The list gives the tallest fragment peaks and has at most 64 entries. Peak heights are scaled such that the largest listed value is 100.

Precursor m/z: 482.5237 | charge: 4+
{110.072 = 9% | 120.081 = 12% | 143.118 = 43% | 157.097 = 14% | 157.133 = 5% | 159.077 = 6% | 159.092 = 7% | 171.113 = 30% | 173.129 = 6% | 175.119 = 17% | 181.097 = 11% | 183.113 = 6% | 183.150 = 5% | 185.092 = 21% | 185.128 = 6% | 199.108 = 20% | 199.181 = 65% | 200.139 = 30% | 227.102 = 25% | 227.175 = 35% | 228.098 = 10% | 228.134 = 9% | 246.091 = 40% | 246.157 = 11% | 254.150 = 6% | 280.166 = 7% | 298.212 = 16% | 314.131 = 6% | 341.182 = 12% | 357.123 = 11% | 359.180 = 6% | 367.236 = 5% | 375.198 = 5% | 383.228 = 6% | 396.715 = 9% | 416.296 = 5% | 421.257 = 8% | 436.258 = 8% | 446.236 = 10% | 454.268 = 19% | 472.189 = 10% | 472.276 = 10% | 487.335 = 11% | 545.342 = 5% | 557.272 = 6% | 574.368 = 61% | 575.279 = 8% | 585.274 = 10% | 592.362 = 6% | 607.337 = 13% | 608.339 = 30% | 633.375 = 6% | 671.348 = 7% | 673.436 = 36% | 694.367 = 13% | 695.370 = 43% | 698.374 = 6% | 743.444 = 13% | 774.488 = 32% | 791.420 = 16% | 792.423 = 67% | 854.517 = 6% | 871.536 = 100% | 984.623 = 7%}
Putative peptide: IIASSPEMNLPTVSALRK
Probability: 0.99
PTMs: none
Chemical formula: C84H147N23O26S
Matched intensity: 59%
Bond coverage: 11 of 17
Protein match: Pyrroline-5-carboxylate reductase 2 (PYCR2, Q96C36)
Protein positions: 30-47
Protein's organism: Homo sapiens
Order not shown by the fragments: P6-E7, M8-N9, L16-K18
Ions assigned: 157.10: int SP-CO, 157.13: int IA-CO, 159.08: int AS, 171.11: int PT-CO, 181.10: int PT-H2O, 185.09: int SP, 185.13: int IA, 199.11: int PT, 199.18: a2, 200.14: y3-NH3++, 227.10: int PE, 227.18: b2, 228.13: int NL, 246.09: int MN, 298.21: b3, 367.24: b4-H2O, 416.30: y3, 454.27: b5-H2O, 472.19: int PEMN, 472.28: b5, 487.34: y4, 574.37: y5, 585.27: int PEMNL, 673.44: y6, 698.37: b7, 774.49: y7, 854.52: y8-NH3, 871.54: y8, 984.62: y9

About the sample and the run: Material from Homo sapiens was analysed. Experimental condition: strain: HEK293T; material: cells; method: Q Exactive, data-dependent MS/MS. Protein digestion was performed with trypsin. Acquired with HCD fragmentation.